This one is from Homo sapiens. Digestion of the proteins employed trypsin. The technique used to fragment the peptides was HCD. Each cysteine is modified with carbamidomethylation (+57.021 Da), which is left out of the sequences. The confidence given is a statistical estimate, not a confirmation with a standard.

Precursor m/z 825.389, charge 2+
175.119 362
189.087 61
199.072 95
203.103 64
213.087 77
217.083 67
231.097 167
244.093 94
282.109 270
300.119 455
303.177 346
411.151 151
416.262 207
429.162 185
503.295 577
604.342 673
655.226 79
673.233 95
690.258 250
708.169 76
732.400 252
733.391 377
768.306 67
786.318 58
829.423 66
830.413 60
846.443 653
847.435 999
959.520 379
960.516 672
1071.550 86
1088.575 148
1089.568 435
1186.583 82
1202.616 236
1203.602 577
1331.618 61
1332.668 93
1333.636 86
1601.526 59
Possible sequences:
* DTTENELN(+0.98)QTSLQR, likely, 75%
* DTTENELNQ(+0.98)TSLQR, long shot, 15%
* DTTEN(+0.98)ELNQTSLQR, long shot, 10%
The doubt is over which residue is modified.
From protein: Baculoviral IAP repeat-containing protein 8 (BIRC8, Q96P09); Protein positions: 159-172; Organism: Homo sapiens; Observed mass: 1648.763 Da
Peak annotations (best match):
175.119 362 y1
189.087 61 a2
199.072 95 b2-18
203.103 64 int. TT
213.087 77 int. TE-18
217.083 67 b2
231.097 167 int. TE
244.093 94 int. EN
282.109 270 ?
300.119 455 b3-18
303.177 346 y2
411.151 151 ?
416.262 207 y3
429.162 185 b4-18
503.295 577 y4
604.342 673 y5
655.226 79 ?
673.233 95 b6-17
690.258 250 b6
708.169 76 ?
732.400 252 y6
733.391 377 ?
768.306 67 ?
786.318 58 b7-17
829.423 66 y7-18
830.413 60 ?
846.443 653 ?
847.435 999 y7
959.520 379 ?
960.516 672 y8
1071.550 86 y9-18
1088.575 148 ?
1089.568 435 y9
1186.583 82 y10-17
1202.616 236 ?
1203.602 577 y10
1331.618 61 ?
1332.668 93 ?
1333.636 86 ?
1601.526 59 ?